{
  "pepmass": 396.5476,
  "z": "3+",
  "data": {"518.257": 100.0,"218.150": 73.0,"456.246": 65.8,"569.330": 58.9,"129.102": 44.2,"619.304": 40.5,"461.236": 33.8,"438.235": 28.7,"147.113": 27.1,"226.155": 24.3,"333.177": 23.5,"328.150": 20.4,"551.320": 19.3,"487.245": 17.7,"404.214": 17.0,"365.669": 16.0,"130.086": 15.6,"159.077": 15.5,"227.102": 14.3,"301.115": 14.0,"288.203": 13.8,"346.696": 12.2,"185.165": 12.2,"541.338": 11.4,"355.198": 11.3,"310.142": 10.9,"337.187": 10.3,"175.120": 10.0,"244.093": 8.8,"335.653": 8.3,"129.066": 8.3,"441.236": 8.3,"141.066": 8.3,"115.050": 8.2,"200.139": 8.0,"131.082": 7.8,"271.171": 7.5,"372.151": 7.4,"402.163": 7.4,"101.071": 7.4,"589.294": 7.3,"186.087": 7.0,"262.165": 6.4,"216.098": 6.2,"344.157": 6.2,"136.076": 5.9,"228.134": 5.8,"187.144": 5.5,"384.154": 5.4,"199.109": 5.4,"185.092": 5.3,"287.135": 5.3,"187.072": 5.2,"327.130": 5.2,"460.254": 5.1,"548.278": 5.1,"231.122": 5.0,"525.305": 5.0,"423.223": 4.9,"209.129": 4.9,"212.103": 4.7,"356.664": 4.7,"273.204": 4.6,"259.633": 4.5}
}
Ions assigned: 101.07 [int(GA-CO)] | 115.05 [int(GG)] | 129.07 [int(GA)] | 129.10 [y1-H2O] | 130.09 [y1-NH3] | 131.08 [int(TG-CO)] | 141.07 [int(TG-H2O)] | 147.11 [y1] | 159.08 [int(TG)] | 186.09 [int(GGA)] | 187.07 [int(AD)] | 199.11 [int(PE-CO)] | 200.14 [y2-H2O] | 209.13 [b2-NH3] | 216.10 [int(TGG)] | 218.15 [y2] | 226.16 [b2] | 227.10 [int(PE)] | 231.12 [y5++] | 244.09 [int(GAD)] | 259.63 [y6++] | 287.14 [int(TGGA)] | 301.12 [int(GGAD)] | 310.14 [int(PET-H2O)] | 328.15 [int(PET)] | 333.18 [y3] | 337.19 [b3-H2O] | 355.20 [b3] | 404.21 [y4] | 438.24 [b4-H2O] | 441.24 [int(PETI)] | 456.25 [b4] | 461.24 [y5] | 518.26 [y6] | 541.34 [a5] | 551.32 [b5-H2O] | 569.33 [b5] | 619.30 [y7]
Leading candidate: KPETITGGADAK (0.99)
Modifications: none; Elemental formula: C50H86N14O19; Precursor error: +1.3 ppm; Bonds covered: 10 of 11; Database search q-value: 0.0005; Species: Burkholderia thailandensis; Residues the ladder does not order: K1-P2

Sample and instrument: Species listed for the study: Homo sapiens and Burkholderia thailandensis. Sample details: extract: total lysate (input); fraction: gel band 9. Peptides were generated by digestion with trypsin. Instrument for these spectra: Q Exactive.